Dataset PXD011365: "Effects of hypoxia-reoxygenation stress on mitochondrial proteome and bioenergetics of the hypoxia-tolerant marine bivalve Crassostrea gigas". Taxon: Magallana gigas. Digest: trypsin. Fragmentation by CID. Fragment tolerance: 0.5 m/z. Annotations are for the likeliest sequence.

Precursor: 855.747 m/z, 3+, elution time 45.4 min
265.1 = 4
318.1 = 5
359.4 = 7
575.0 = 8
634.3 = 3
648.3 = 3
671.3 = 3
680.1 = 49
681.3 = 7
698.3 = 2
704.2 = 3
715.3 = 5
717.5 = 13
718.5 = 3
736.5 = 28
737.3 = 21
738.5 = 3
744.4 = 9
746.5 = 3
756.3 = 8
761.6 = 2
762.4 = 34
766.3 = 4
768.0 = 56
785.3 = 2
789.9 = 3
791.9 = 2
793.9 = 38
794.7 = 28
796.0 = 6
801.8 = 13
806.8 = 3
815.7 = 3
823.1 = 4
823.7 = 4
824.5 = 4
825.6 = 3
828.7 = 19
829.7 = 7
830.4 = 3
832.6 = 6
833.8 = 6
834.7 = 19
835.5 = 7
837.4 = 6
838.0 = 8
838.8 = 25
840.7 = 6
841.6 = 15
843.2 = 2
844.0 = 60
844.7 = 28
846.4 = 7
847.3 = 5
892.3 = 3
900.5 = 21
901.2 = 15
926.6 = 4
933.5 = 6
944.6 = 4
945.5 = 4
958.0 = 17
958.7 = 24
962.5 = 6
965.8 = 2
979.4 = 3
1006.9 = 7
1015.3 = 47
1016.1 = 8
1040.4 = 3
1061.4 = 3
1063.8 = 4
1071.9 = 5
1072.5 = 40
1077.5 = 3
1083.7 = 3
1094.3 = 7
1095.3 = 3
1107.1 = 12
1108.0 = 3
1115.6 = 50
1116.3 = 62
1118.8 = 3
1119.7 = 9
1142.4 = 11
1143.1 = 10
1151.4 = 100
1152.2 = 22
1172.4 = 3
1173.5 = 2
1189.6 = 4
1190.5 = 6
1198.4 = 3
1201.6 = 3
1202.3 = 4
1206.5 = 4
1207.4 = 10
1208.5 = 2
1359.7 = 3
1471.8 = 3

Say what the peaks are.
y6	717.5
y7 +E	846.4
y8 +S	933.5
y10^2 +SQ	575.0
y12^2 +PI	680.1
y13 +L	1471.8
y13^2	736.5
y14^2 +D	793.9
y16^2 +NV	900.5
y17^2 +D	958.0
y18^2 +N	1015.3
y19^2 +N	1072.5
y20^2 +S	1115.6
y21^2 +A	1151.4
y21^3	768.0
y22^2 +T	1201.6
y22^3	801.8
b2 +YT	265.1
b7	766.3
b9 +NV	979.4
b10 +D	1094.3
b11 +L	1207.4
y15-H2O^2	834.7
b10-NH3	1077.5
y21-H2O^2 or y21-NH3^2	1142.4
y6+i	718.5
b10+i	1095.3
b11+i	1208.5

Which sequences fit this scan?
YTASNNDNVDLPISQSEPIM[Oxidation]GKR (confidence 99%)

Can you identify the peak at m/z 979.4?
For m/z 979.4, the assignment is b9: the first 9 residues (YTASNNDNV), charge 1+.

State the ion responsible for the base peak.
The m/z 1151.4 peak is y21^2, meaning the last 21 residues (ASNNDNVDLPISQSEPIMGKR), charge 2+.